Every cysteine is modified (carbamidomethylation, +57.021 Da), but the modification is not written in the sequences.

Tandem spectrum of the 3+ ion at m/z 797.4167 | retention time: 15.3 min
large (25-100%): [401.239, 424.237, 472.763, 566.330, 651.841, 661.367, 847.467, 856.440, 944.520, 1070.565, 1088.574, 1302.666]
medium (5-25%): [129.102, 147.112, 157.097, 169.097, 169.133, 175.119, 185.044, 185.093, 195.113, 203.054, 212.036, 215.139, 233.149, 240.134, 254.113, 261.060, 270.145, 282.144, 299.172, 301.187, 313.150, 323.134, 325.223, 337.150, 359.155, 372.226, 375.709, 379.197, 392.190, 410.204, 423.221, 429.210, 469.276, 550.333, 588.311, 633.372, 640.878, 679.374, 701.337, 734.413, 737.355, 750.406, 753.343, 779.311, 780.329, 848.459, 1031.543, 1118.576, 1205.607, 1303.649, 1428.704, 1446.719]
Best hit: EPQKPVPPSQPSSSPPPSPPPQK
Certainty: very strong
Mods: none; Precursor error: +0.2 ppm; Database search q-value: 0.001; Protein match: Light-harvesting complex-like protein OHP2, chloroplastic (OHP2, Q9FEC1); Residues: 61-83; Taxon: Arabidopsis thaliana; Precursor neutral mass: 2389.228 Da
Annotated peaks: {"y9": 944.520, "b6-18": 661.367, "y9(2+)": 472.763, "y5": 566.330, "y8": 847.467, "y13": 1302.666, "y8(2+)": 424.237, "b10-18": 1070.565, "b10": 1088.574, "y13(2+)": 651.841, "y17(2+)": 856.440, "y7": 750.406, "int. PPSQ": 410.204, "y11": 1118.576, "y10": 1031.543, "b3-18": 337.150, "y4": 469.276, "int. PS-28": 157.097, "int. PP": 195.113, "b6": 679.374, "y1-18": 129.102, "int. PS": 185.093, "int. PSSS": 359.155, "b5-17(2+)": 282.144, "y3": 372.226, "y1": 147.112, "int. KPV": 325.223, "y7(2+)": 375.709, "int. PQKPV": 550.333, "int. SPPP": 379.197, "b14-18": 1428.704, "int. PSQ": 313.150, "b14": 1446.719, "y12": 1205.607}

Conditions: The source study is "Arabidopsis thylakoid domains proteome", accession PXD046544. Material from Arabidopsis thaliana was analysed. The study maps the protein composition of thylakoid membrane domains (grana, grana margins or connecting domain, curvature, stroma lamellae) in Arabidopsis. Thylakoids were fractionated by digitonin solubilisation and differential centrifugation, and fractions were analysed by shotgun proteomics. The two runs here are a grana and a stroma lamellae fraction. Thylakoids from rosettes solubilised with digitonin, fractions pelleted by differential centrifugation; short SDS-PAGE, in-gel trypsin digestion; C18 nanoLC 60 min gradient, Q Exactive HF data-dependent MS/MS, iRT peptides spiked. The digesting enzyme was trypsin. Fragmented by HCD.